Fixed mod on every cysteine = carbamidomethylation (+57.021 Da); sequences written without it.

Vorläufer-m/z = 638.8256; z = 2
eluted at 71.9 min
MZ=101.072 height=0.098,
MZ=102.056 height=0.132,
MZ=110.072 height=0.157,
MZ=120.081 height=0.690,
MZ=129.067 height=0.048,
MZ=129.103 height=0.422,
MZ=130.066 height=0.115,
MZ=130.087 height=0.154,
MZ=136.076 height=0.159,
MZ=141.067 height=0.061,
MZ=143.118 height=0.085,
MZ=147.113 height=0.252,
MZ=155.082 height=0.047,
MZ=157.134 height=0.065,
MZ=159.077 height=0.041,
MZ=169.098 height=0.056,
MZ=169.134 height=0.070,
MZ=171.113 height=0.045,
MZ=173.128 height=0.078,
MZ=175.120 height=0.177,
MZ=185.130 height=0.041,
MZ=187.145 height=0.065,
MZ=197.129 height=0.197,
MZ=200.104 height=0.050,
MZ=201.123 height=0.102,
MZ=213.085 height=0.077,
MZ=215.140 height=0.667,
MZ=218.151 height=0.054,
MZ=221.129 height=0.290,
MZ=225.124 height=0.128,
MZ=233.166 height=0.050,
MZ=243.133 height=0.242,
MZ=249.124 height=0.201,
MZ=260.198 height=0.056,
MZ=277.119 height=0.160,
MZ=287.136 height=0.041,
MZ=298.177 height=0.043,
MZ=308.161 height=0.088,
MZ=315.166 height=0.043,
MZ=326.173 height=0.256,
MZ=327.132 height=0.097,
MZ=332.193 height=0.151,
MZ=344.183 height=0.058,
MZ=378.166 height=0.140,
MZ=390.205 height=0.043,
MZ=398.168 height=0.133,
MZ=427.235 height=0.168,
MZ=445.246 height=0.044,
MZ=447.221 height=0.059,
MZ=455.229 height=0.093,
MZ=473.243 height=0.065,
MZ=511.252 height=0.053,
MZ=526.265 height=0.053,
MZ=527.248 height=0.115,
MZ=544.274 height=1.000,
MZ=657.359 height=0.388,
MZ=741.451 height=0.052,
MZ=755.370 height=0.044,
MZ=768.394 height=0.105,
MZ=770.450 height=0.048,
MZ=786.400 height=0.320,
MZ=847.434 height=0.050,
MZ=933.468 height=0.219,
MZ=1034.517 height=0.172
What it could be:
1. ELTFELPDNAK (0.50)
2. EITFELPDNAK (0.50)
Observed mass: 1275.637 Da
Assignments, assuming the first:
102.056 a1
120.081 imm. F
129.103 y1-H2O
130.087 y1-NH3
147.113 y1
201.123 y2-NH3
215.140 a2
218.151 y2
221.129 internal-TF-CO
225.124 b2-H2O
243.133 b2
249.124 internal-TF
277.119 internal-FE
315.166 y3-NH3
326.173 b3-H2O
327.132 internal-PDN
332.193 y3
344.183 b3
378.166 internal-TFE
390.205 internal-FEL
398.168 internal-PDNA
447.221 y4
473.243 b4-H2O
526.265 y5-H2O
527.248 y5-NH3
544.274 y5
657.359 y6
768.394 y7-H2O
786.400 y7
933.468 y8
1034.517 y9

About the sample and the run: organism=Homo sapiens. Sample conditions: time: 3 h; method: label-free. The digest was prepared with trypsin. Fragment ions were generated by HCD.